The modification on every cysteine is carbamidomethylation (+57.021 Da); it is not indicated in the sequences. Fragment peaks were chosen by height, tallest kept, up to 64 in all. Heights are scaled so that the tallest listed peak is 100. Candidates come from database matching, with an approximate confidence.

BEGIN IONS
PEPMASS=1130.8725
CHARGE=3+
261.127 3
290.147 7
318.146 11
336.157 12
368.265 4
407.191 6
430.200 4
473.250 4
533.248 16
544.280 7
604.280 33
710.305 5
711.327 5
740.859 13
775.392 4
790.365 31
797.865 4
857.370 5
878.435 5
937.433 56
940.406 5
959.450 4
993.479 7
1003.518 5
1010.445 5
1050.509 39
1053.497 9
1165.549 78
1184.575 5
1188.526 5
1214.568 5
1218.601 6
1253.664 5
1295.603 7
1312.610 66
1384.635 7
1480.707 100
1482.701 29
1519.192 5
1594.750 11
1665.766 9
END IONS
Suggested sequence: ATYATSDFTLLELNNAANPAFN(deam)LFWAGWDR
Reliability: secure
Modifications: deamidation on N22; Theoretical neutral mass: 3389.5993 Da; Error: -1.1 ppm; Matched intensity: 83%; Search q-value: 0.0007; Protein: Protease 1 (P15636); Neutral mass: 3389.596 Da; Order not shown by the fragments: A1-Y3, T5-D7, T9-L11, E12-A16, P19-A20, G27-W28, D29-R30
What each peak is:
290.147 → y2+
533.248 → y4+
604.280 → y5+
790.365 → y6+
937.433 → y7+
1050.509 → y8+
1165.549 → y9+
1312.610 → y10+
1480.707 → y12+
740.859 → y12++
1594.750 → y13+
797.865 → y13++
1665.766 → y14+
336.157 → b3+
407.191 → b4+
710.305 → b7+
857.370 → b8+
1184.575 → b11+
318.146 → b3-H2O+
940.406 → b9-H2O+
1053.497 → b10-H2O+
1295.603 → b12-H2O+
544.280 → int(PAFN(deam)L)

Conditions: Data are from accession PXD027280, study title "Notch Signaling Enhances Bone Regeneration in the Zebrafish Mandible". In terms of species, the sample is from Danio rerio. Sample conditions: material: regenerating mandible tissue. Proteins were subjected to digestion with trypsin. Mass spectrometer used: Q Exactive HF. Processing: isotope clusters collapsed and converted to charge 1; other peaks left as measured.